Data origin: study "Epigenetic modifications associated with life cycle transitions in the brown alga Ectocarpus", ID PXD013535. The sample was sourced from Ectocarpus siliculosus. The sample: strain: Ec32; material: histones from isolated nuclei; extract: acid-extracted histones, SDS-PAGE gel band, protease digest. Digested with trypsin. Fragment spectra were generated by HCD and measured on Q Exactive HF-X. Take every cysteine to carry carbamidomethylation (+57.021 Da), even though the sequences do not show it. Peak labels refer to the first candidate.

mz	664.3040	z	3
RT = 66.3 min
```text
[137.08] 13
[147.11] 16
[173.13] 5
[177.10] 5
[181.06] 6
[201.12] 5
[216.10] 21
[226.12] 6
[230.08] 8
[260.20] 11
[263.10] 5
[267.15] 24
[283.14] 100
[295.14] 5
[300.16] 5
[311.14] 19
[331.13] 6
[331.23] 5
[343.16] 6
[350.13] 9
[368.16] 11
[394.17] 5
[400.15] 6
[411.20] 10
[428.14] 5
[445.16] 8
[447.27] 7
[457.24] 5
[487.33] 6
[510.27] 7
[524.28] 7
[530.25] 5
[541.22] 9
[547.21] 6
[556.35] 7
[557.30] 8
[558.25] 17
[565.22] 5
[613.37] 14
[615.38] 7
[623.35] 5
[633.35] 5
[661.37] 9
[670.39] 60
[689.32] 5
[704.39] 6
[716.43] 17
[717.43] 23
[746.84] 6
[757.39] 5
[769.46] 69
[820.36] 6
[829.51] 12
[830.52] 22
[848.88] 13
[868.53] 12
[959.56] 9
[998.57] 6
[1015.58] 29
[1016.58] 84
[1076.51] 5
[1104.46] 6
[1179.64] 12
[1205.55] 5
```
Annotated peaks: [(147.11, "y1"), (447.27, "y4"), (633.35, "y5"), (704.39, "y6"), (1076.51, "y9"), (1205.55, "y10"), (689.32, "y12(2+)"), (746.84, "y13(2+)"), (848.88, "y15(2+)"), (295.14, "b2"), (530.25, "y9-NH3(2+)"), (267.15, "a2")]
ID: FFGFDTAENEEAWGSRK
Probability correct: 90%
Mods: none | Calculated monoisotopic mass: 1989.8857 Da | Precursor mass error: +2.2 ppm | Matched intensity: 12% | Bonds covered: 9 of 16 | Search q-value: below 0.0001 | Organism: Ectocarpus siliculosus | Order not shown by the fragments: G3-F4, T6-A7, N9-E11, G14-R16
Probable co-eluting peptide: SQDNIFDSNTVVGGPQAIK/3 at m/z 664.00, with b2 216.10, y2 260.20, b3 331.13, y3 331.23, b4 445.16, y5 556.35, y6 613.37, y7 670.39, y8 769.46, y9 868.53